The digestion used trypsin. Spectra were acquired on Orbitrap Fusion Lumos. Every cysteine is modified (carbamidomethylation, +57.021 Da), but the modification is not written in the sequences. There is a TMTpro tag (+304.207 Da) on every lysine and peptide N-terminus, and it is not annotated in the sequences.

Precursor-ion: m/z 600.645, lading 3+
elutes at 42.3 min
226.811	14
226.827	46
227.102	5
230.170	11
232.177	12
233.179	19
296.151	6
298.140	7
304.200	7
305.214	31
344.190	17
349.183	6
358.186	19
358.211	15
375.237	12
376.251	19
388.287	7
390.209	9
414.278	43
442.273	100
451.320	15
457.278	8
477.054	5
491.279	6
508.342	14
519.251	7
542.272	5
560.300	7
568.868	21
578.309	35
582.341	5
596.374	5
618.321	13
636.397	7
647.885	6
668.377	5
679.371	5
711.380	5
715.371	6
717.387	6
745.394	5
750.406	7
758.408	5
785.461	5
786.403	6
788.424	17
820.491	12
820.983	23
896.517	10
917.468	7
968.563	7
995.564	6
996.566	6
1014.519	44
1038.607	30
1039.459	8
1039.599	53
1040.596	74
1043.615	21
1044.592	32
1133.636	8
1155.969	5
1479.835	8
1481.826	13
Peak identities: 390.209 (y_4) | 519.251 (y_5 +E) | 618.321 (y_6 +V) | 717.387 (y_7 +V) | 788.424 (y_8 +A) | 917.468 (y_9 +E) | 1014.519 (y_10 +P) | 376.251 (b_1 +A) | 491.279 (b_2 +N[Deamidated]) | 578.309 (b_3 +S) | 715.371 (b_4 +H) | 358.186 (b_4 2+) | 786.403 (b_5 +A) | 542.272 (b_8 2+ +PEA) | 560.300 (b_3-H2O) | 349.183 (b_4-H2O 2+) | 758.408 (a_5) | 298.140 (internal APE) | 305.214 (intact tag)
Shortlist:
- AN[Deamidated]SHAPEAVVEGASR: firm
Modifications: deamidation on N2; Explained intensity: 26%; Bonds covered: 11 of 14; Order not fixed by the main ion series: G12-R15